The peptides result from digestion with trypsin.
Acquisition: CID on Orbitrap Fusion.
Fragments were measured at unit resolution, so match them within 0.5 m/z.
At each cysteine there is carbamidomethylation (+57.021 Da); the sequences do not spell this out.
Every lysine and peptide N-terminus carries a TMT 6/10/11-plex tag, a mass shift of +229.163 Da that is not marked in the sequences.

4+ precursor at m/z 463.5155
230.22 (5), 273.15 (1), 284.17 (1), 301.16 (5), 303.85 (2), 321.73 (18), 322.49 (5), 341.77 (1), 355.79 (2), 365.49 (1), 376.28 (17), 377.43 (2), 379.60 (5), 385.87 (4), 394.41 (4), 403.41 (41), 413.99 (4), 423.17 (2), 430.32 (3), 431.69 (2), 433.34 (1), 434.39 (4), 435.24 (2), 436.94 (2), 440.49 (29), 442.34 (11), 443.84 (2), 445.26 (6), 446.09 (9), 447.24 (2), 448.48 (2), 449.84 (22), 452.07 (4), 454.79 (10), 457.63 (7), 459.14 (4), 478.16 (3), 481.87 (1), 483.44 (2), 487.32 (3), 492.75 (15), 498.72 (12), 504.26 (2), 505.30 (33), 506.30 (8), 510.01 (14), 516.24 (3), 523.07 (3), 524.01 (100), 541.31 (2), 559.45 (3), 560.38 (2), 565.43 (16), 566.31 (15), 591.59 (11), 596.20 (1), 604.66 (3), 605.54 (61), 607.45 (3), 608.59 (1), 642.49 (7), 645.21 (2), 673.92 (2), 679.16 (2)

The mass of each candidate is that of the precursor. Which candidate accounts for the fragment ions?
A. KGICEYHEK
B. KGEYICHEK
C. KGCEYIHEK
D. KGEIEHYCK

Answer: A
The b and y ions that match come to 15 for A, 11 for B, 12 for C and 7 for D.

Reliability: 99%
Fragment ions: y1 (376.28), y2 (505.30), y3 (642.49), y3++ (321.73), b5++ (524.01), b6++ (605.54), b7+++ (449.84), b8+++ (492.75), a1 (559.45), y4++ or y7+++ (403.41), y1 iso1 (377.43), y2 iso1 (506.30)